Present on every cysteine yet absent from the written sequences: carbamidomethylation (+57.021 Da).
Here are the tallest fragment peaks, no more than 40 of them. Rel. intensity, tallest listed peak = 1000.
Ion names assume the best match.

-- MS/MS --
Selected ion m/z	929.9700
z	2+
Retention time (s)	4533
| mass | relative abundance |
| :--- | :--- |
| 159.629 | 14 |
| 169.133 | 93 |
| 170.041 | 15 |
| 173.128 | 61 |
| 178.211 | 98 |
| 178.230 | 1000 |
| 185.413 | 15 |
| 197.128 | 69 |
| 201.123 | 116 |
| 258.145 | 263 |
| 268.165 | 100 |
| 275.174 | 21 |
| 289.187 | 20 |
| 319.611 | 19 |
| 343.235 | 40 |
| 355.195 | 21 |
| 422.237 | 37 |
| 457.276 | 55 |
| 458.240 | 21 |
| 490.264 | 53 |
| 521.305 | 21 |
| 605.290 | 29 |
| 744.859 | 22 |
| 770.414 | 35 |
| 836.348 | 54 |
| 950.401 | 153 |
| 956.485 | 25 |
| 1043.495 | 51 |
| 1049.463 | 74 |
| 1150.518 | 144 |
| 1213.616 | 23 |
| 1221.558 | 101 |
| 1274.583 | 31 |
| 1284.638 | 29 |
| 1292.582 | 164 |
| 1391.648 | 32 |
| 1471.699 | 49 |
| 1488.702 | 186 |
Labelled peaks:
258.145,b3
1488.702,y15
1292.582,y13
950.401,y9
1150.518,y11
201.123,b2
1221.558,y12
268.165,internal GLP
169.133,internal PV-CO
1049.463,y10
197.128,internal PV
173.128,a2
836.348,y8
490.264,y5
1471.699,y15-NH3
1391.648,y14
1274.583,y13-H2O
605.290,y6
744.859,y15++
275.174,y3
Sequence: SLGLPVAATVNCADNTGAK [almost certain, 99%]
PTMs: only the fixed ones | Molecular formula: C77H131N23O28S | Monoisotopic mass: 1857.9255 Da | Matched intensity: 54% | Bond coverage: 13 of 18

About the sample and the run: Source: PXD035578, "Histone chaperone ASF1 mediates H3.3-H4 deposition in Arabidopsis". The sample originates from Arabidopsis thaliana. Experimental condition: strain: Col-0; method: IP-MS, 140 min gradient, Orbitrap. Digest: trypsin. Tandem mass spectra were obtained by HCD.